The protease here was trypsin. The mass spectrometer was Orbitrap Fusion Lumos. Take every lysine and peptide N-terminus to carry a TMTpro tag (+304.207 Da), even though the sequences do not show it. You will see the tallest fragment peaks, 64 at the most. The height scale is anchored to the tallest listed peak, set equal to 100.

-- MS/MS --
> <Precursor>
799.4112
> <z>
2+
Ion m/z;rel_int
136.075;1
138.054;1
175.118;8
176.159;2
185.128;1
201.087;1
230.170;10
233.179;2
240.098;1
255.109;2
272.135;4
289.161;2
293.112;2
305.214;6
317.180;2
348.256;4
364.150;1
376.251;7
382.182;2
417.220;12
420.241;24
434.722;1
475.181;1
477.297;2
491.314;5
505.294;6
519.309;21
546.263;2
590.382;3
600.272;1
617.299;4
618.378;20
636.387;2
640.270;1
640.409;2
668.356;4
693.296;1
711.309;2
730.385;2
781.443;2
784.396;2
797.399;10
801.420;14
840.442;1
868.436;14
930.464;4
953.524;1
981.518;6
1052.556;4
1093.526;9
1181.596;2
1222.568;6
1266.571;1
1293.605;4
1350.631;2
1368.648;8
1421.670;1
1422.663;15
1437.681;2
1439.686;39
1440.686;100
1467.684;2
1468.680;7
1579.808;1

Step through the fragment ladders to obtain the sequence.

The neutral mass is 1596.808 Da for the 2+ precursor at m/z 799.4112.

y series, C-terminal residue first, counted from water plus a proton (19.018):
y1 175.118: +156.100 = R
y2 289.161: +114.043 = N
y3 417.220: +128.059 = Q
y4 546.263: +129.043 = E
y5 617.299: +71.036 = A
y6 730.385: +113.086 = L/I
y7 801.420: +71.035 = A
y8 930.464: +129.044 = E
y9 1093.526: +163.062 = Y
y10 1222.568: +129.042 = E
Last y -> MH+ (whole peptide): 375.25 = A with the terminal +304.21

Reading from the N-terminal end, the b series starts at a proton (1.007):
b1 376.251: +375.244 = A with the terminal +304.21
b2 505.294: +129.043 = E
b3 668.356: +163.062 = Y
b4 797.399: +129.043 = E
b5 868.436: +71.037 = A
b6 981.518: +113.082 = L/I
b7 1052.556: +71.038 = A
b8 1181.596: +129.040 = E
Gap between the last b ion and the whole peptide (MH+, less water): 398.21 = a gap that this step does not resolve

So the match is AEYEALAEQNR, and its mass works out to 1596.807 Da. Note that the steps do not separate L from I.

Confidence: firm, 99%
Assigned peaks: 136.075 is imm(Y), 175.118 is y1, 272.135 is y2-NH3, 289.161 is y2, 305.214 is intact tag, 348.256 is a1, 364.150 is internal YEA, 376.251 is b1, 417.220 is y3, 477.297 is a2, 505.294 is b2, 546.263 is y4, 600.272 is y5-NH3, 617.299 is y5, 668.356 is b3, 730.385 is y6, 784.396 is y7-NH3, 797.399 is b4, 801.420 is y7, 840.442 is a5, 868.436 is b5, 930.464 is y8, 953.524 is a6, 981.518 is b6, 1052.556 is b7, 1093.526 is y9, 1181.596 is b8, 1222.568 is y10